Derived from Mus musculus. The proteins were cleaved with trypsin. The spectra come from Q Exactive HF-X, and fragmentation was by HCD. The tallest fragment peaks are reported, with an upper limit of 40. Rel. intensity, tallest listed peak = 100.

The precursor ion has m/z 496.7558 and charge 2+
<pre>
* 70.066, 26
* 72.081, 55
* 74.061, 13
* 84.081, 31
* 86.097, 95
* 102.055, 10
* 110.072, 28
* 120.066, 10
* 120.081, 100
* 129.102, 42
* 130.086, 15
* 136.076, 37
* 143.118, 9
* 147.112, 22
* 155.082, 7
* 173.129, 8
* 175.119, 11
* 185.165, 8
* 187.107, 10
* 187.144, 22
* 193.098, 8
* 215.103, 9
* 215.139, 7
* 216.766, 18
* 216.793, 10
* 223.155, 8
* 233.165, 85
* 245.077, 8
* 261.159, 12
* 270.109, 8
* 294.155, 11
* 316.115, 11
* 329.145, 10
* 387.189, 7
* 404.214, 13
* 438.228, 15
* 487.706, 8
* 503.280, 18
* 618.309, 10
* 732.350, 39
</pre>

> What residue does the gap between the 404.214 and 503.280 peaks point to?
Between the peaks lies a gap of 99.066, matching valine (V), for which the residue mass is 99.068.

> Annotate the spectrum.
120.081 immonium F, 86.097 immonium L/I, 233.165 a2, 72.081 immonium V, 129.102 y1-18, 732.350 y6, 84.081 immonium K-17, 147.112 y1, 503.280 y4, 130.086 y1-17, 404.214 y3, 261.159 b2, 329.145 internal NDV, 187.107 internal DV-28, 102.055 immonium E, 618.309 y5, 215.103 internal DV, 387.189 y3-17

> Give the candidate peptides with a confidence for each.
{"LFNDVQEK": 0.99}